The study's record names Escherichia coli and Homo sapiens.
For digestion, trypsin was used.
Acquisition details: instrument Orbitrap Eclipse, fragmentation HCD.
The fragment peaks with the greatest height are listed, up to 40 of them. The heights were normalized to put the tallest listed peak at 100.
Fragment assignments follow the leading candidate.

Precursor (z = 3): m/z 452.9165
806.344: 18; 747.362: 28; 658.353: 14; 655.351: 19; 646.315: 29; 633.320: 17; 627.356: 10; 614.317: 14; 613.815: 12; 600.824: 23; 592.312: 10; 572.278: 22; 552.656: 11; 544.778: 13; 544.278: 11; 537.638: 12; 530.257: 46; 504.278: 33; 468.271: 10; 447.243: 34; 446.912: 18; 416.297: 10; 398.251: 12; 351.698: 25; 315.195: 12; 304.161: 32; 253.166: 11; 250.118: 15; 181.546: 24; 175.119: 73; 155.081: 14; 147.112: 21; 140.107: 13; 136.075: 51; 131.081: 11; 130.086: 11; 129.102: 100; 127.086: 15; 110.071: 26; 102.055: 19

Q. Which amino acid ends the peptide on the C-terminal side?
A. Arginine (R).

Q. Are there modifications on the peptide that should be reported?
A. None.

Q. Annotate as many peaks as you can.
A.
* 102.055 = E immonium
* 127.086 = b2-NH3^2+
* 175.119 = y1
* 253.166 = b2-NH3
* 304.161 = y2
* 351.698 = y5^2+
* 398.251 = b3
* 446.912 = prec-H2O^3+
* 447.243 = prec-NH3^3+
* 544.278 = y8^2+
* 544.778 = y8^2+ 13C
* 572.278 = y4-NH3
* 613.815 = y9-NH3^2+
* 614.317 = y9-NH3^2+ 13C
* 627.356 = a5
* 655.351 = b5

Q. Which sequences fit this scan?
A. LRQQEIERER 0.99

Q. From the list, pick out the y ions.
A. y1, y2, y5 and y8.